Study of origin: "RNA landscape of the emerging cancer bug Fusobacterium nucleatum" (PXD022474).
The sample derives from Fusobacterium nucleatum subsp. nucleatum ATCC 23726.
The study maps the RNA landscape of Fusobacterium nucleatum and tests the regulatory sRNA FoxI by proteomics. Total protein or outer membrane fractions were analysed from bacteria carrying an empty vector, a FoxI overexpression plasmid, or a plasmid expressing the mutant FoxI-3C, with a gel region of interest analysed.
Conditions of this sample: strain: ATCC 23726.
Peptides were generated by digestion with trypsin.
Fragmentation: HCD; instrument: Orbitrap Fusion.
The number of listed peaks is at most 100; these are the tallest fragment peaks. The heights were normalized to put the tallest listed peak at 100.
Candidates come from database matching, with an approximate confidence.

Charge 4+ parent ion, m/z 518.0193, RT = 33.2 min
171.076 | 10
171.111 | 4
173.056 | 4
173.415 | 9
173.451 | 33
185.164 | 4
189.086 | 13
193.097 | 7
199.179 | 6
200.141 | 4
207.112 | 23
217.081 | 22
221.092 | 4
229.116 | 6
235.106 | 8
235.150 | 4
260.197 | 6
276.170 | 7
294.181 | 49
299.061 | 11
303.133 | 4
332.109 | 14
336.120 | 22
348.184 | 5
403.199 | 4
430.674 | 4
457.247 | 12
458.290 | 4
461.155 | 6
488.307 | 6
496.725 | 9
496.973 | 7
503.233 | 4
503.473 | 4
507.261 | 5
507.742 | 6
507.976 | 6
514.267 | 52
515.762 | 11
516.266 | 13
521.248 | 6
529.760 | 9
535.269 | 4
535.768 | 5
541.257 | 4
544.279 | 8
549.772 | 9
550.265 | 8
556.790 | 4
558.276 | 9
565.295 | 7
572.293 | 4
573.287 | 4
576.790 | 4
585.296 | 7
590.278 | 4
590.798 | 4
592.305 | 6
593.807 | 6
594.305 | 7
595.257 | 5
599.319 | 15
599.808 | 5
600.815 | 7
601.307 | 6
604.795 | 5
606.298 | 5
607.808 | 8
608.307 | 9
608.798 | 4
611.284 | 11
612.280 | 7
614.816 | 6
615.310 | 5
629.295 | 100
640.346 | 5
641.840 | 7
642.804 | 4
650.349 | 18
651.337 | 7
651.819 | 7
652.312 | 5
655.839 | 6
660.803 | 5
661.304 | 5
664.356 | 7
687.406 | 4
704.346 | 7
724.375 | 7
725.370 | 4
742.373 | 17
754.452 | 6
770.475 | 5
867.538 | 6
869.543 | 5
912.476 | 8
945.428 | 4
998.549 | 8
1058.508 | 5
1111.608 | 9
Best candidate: TDDEKKNNLVGLLDGYFK (confidence 99%)
PTMs: none; Theoretical neutral mass: 2068.0477 Da; Cleavages seen: 12 of 17; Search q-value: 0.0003; Precursor neutral mass: 2068.048 Da; Order not fixed by the main ion series: T1-D2, K5-N8, F17-K18
Identified fragments:
y5+: 629.295
y4+: 514.267
y2+: 294.181
int DGY: 336.120
b2+: 217.081
y6+: 742.373
b3+: 332.109
a2+: 189.086
y3+: 457.247
y5-H2O+: 611.284
b11++ iso1: 608.307
b9++: 529.760
b11++: 607.808
y8+: 912.476
b12++: 664.356
y2-H2O+: 276.170
y6-H2O+: 724.375
b12-NH3++: 655.839
b4+: 461.155
b9-NH3++: 521.248
b9+: 1058.508
b8+: 945.428